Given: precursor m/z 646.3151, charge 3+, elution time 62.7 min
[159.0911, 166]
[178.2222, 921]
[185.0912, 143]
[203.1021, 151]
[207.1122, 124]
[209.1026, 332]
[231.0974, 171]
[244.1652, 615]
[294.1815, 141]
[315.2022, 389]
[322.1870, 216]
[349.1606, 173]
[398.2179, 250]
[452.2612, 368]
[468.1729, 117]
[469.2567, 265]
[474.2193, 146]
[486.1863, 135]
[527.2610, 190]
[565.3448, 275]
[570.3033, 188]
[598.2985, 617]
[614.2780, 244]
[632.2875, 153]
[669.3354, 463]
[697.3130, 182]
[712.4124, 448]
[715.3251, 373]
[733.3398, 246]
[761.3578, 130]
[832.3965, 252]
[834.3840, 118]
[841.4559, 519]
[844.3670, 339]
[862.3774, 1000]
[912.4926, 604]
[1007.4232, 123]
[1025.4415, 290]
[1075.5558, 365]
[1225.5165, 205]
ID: KTEDGTTEYAEFLHAPK
Estimated confidence: 99%
Modified residues: none
Precursor error: +1.1 ppm
Intensity explained: 70%
Bonds covered: 11 of 16
Source protein: Phragmoplastin DRP1C (DRP1C, Q8LF21)
Protein positions: 79-95
Taxon: Arabidopsis thaliana
Precursor neutral mass: 1935.923 Da
Peptide ends: one end was not made by the enzyme
Stretches of unproven order: K1-D4, G5-T6, P16-K17
Peak assignments: 185.0912 is internal-TT-H2O | 203.1021 is internal-TT | 209.1026 is internal-HA | 231.0974 is internal-TE | 244.1652 is y2+ | 315.2022 is y3+ | 322.1870 is internal-LHA | 398.2179 is internal-FLH | 452.2612 is y4+ | 469.2567 is internal-FLHA | 474.2193 is b4+ | 527.2610 is internal-EFLH | 565.3448 is y5+ | 614.2780 is b6-H2O+ | 632.2875 is b6+ | 712.4124 is y6+ | 715.3251 is b7-H2O+ | 733.3398 is b7+ | 834.3840 is a8+ | 841.4559 is y7+ | 844.3670 is b8-H2O+ | 862.3774 is b8+ | 912.4926 is y8+ | 1007.4232 is b9-H2O+ | 1025.4415 is b9+ | 1075.5558 is y9+ | 1225.5165 is b11+

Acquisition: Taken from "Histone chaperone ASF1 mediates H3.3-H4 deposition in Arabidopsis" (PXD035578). Species: Arabidopsis thaliana. Experimental condition: strain: Col-0; method: IP-MS, 140 min gradient, Orbitrap. The sample was digested using trypsin. Method used for fragmentation: HCD.